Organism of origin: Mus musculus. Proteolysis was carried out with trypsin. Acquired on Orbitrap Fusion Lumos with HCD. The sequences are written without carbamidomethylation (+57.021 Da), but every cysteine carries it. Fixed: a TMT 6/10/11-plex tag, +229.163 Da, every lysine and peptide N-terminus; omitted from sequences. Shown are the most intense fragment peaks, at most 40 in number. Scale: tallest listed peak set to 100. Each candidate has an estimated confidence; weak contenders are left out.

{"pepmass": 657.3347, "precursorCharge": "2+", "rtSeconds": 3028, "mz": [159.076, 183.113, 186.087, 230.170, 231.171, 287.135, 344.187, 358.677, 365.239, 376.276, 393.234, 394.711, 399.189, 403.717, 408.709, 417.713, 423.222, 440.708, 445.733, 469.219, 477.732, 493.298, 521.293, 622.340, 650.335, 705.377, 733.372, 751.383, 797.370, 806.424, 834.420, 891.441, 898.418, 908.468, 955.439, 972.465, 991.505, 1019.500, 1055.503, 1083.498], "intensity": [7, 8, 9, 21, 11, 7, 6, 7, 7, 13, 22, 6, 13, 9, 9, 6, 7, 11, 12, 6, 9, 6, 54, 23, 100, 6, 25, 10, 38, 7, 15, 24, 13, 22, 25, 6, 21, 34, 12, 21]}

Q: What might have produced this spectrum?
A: YQEM(ox)TGQVL 99%

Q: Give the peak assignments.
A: 231.171 y2, 393.234 b1, 521.293 b2, 650.335 b3, 797.370 b4, 898.418 b5, 955.439 b6, 1083.498 b7, 733.372 b4-CH4SO, 834.420 b5-CH4SO, 891.441 b6-CH4SO, 1019.500 b7-CH4SO, 365.239 a1, 493.298 a2, 622.340 a3, 1055.503 a7, 159.076 internal TG, 186.087 internal GQ, 287.135 internal TGQ, 230.170 cleaved tag